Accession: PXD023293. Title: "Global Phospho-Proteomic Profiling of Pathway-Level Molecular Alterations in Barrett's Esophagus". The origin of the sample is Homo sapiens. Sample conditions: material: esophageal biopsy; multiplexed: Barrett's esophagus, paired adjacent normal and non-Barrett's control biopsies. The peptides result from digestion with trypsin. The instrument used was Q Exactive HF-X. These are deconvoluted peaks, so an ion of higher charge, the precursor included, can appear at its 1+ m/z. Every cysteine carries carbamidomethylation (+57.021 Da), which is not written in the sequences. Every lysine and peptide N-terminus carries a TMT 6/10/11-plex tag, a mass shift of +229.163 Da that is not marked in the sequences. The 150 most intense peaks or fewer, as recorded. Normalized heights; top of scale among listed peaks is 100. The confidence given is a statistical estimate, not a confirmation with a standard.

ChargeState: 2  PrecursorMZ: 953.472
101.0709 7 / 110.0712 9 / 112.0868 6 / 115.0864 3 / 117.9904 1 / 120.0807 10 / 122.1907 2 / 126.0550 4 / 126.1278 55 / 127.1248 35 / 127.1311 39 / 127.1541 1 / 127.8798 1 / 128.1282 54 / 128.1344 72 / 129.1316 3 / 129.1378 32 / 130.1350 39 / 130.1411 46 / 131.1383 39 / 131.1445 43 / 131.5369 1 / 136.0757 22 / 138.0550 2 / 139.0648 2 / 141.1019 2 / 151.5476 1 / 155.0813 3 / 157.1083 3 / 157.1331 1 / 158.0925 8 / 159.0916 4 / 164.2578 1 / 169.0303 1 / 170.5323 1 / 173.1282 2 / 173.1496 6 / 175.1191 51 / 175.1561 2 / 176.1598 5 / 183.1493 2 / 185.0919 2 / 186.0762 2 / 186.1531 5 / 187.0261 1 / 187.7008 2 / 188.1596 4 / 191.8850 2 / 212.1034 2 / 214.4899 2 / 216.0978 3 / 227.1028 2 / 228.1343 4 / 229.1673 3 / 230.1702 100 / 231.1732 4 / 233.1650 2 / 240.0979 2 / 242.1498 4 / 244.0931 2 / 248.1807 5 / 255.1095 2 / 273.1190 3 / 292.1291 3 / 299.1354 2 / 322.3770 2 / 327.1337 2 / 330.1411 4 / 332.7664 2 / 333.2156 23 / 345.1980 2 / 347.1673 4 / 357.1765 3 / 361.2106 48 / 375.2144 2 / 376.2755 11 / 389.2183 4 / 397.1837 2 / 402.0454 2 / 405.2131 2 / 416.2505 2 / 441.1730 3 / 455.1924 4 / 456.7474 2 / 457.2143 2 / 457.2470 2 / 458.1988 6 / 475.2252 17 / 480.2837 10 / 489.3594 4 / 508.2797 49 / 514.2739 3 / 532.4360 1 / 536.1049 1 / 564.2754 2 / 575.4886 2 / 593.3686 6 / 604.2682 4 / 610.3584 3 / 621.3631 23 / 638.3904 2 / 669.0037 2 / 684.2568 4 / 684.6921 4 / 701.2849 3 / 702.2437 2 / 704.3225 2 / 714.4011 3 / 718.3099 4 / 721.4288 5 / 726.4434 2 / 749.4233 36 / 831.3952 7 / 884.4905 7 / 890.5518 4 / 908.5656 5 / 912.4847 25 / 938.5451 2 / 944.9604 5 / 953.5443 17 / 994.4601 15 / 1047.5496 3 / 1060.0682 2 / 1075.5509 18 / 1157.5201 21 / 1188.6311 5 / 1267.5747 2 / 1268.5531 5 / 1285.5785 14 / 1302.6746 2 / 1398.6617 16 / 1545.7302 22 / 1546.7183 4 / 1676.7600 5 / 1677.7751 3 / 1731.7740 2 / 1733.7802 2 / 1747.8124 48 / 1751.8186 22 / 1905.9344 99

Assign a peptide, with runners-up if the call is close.
MFLQYYLNEQGDR
Reliability: very high, 99%
Not ruled out: none close

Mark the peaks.
101.0709 → imm. Q
112.0868 → imm. R-NH3
120.0807 → imm. F
126.1278 → tag reporter
127.1248 → tag reporter
127.1311 → tag reporter
128.1282 → tag reporter
128.1344 → tag reporter
129.1316 → tag reporter
129.1378 → tag reporter
130.1350 → tag reporter
130.1411 → tag reporter
131.1383 → tag reporter
131.1445 → tag reporter
136.0757 → imm. Y
157.1083 → y1-H2O
158.0925 → y1-NH3
175.1191 → y1
216.0978 → int NE-CO
228.1343 → int LN
230.1702 → whole tag
231.1732 → whole tag M+1
242.1498 → int LQ
244.0931 → int NE
273.1190 → y2-NH3
292.1291 → int QY
327.1337 → int YY
330.1411 → y3-NH3
333.2156 → a1
347.1673 → y3
357.1765 → int LNE
361.2106 → b1
389.2183 → int FLQ
405.2131 → int LQY
455.1924 → int QYY
457.2143 → y4-H2O
458.1988 → y4-NH3
475.2252 → y4
480.2837 → a2
508.2797 → b2
593.3686 → a3
604.2682 → y5
621.3631 → b3
701.2849 → y6-NH3
718.3099 → y6
721.4288 → a4
749.4233 → b4
831.3952 → y7
884.4905 → a5
912.4847 → b5
944.9604 → precursor-NH3(2+)
994.4601 → y8
1047.5496 → a6
1075.5509 → b6
1157.5201 → y9
1188.6311 → b7
1267.5747 → y10-H2O
1268.5531 → y10-NH3
1285.5785 → y10
1302.6746 → b8
1398.6617 → y11
1545.7302 → y12
1905.9344 → precursor

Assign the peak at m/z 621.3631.
The ion at m/z 621.3631 is b3, corresponding to the first 3 residues (MFL), charge 1+.

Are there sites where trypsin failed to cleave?
Count: 0.

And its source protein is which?
H/ACA ribonucleoprotein complex subunit 3 (NOP10, Q9NPE3), residues 1 to 13.

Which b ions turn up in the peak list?
b1, b2, b3, b4, b5, b6, b7 and b8.